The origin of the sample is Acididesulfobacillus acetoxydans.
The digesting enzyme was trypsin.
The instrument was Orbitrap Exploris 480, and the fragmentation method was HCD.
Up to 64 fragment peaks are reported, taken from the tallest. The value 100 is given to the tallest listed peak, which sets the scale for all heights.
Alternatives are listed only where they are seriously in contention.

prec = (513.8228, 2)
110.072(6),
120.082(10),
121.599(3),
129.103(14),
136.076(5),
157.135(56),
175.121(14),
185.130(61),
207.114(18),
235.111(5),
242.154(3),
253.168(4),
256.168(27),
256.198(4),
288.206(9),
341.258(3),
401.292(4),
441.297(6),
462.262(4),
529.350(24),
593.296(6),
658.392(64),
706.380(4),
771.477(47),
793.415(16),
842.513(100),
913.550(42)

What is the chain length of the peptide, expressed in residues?
9 residues in total.

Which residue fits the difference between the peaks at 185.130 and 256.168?
For a gap of 71.038, the match is alanine (A), with residue mass 71.037.

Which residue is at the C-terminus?
Residue: arginine (R).

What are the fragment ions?
- 842.513: y7
- 658.392: y5
- 185.130: b2
- 157.135: a2
- 771.477: y6
- 913.550: y8
- 256.168: b3
- 529.350: y4
- 175.121: y1
- 288.206: y2
- 401.292: y3

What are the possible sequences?
1) LAALEQLLR (0.99)